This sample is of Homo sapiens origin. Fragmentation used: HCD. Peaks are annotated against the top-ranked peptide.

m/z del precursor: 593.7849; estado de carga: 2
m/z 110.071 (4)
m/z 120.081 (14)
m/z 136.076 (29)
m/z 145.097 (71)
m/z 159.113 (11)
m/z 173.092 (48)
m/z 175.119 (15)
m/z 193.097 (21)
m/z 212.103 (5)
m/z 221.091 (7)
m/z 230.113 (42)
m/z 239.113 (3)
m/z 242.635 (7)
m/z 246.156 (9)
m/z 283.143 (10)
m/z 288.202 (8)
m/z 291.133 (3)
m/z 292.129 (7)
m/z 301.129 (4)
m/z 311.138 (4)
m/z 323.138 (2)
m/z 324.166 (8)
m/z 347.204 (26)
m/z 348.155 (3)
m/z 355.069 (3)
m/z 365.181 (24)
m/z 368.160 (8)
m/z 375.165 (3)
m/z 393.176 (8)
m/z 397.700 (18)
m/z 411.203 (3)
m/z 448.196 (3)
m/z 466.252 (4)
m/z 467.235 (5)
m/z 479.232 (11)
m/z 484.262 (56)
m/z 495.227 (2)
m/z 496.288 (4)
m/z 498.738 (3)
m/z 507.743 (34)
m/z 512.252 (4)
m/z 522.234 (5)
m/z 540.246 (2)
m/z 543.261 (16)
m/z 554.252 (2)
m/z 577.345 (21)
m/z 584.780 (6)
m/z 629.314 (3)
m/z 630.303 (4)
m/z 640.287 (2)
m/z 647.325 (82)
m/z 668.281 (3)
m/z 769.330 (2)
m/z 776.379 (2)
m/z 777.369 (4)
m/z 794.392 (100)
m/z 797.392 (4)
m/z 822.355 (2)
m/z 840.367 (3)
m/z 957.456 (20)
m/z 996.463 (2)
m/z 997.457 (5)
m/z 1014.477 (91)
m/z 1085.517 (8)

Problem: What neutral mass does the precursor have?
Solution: From (m/z − 1.00728) × 2 we get 1185.555 Da.

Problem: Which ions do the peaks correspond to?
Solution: immonium H (110.071), immonium F (120.081), immonium Y (136.076), a2 (145.097), b2 (173.092), y1 (175.119), int GY-CO (193.097), b3-H2O (212.103), int GY (221.091), b3 (230.113), int HT (239.113), y2 (246.156), int YF-CO (283.143), int AGY (292.129), int YH (301.129), int YF (311.138), y5++ (324.166), y3 (347.204), a4 (365.181), int GYF (368.160), b4-H2O (375.165), b4 (393.176), y6++ (397.700), int FYH (448.196), y4-H2O (466.252), y4-NH3 (467.235), y7++ (479.232), y4 (484.262), y8-H2O++ (498.738), y8++ (507.743), a5 (512.252), b5-H2O (522.234), b5 (540.246), y9++ (543.261), precursor-H2O++ (584.780), y5-H2O (629.314), y5-NH3 (630.303), y5 (647.325), y6-H2O (776.379), y6-NH3 (777.369), y6 (794.392), b7-H2O (822.355), b7 (840.367), y7 (957.456), y8-H2O (996.463), y8-NH3 (997.457), y8 (1014.477), y9 (1085.517)

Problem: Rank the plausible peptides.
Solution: TAGYFYHTAR 99%

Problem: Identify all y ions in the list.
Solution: y1, y2, y3, y4, y5, y6, y7, y8 and y9.